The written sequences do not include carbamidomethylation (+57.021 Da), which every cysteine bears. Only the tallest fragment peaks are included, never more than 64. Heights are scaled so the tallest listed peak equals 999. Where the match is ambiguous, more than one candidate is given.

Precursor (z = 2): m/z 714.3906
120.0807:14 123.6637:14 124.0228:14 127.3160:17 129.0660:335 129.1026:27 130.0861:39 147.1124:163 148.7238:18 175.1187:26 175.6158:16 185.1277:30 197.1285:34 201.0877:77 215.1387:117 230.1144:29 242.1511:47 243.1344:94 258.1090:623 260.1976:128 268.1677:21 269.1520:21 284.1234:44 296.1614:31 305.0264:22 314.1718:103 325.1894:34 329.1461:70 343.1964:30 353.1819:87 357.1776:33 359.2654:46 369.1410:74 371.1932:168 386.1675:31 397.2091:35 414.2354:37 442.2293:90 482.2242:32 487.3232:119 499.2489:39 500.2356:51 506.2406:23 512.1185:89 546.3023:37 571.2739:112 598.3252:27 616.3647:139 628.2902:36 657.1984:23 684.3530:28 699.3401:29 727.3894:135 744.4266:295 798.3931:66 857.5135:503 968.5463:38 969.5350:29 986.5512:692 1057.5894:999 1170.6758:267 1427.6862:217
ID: GAELAELQEQVIK
How sure: very strong
PTMs: none
Molecular formula: C62H106N16O22
Matched intensity: 83%
Bond coverage: 11 of 12
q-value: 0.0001
Neutral mass: 1426.767 Da
Residues the ladder does not order: G1-A2
Assigned peaks:
y9: 1057.5894
y8: 986.5512
b3: 258.1090
y7: 857.5135
b2: 129.0660
y6: 744.4266
y10: 1170.6758
b4: 371.1932
y1: 147.1124
y5: 616.3647
y2: 260.1976
y4: 487.3232
internal EL-CO: 215.1387
b6: 571.2739
internal AEL: 314.1718
internal EL: 243.1344
b5: 442.2293
b4-H2O: 353.1819
internal AE: 201.0877
internal ELQE: 500.2356
internal LQ: 242.1511
y3: 359.2654
y1-NH3: 130.0861
internal LQEQ: 499.2489
y8-H2O: 968.5463
a5: 414.2354
internal EQV: 357.1776
internal AEL-H2O: 296.1614
internal QEQ: 386.1675
a4: 343.1964
internal LA: 185.1277
y8-NH3: 969.5350
a3: 230.1144
b7: 684.3530
y1-H2O: 129.1026

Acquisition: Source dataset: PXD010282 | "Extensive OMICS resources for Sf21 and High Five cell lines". The study's record names Spodoptera frugiperda and Trichoplusia ni. Digestion of the proteins employed trypsin. The peak lists were processed by MaxQuant, which moves fragments of known charge to their 1+ m/z.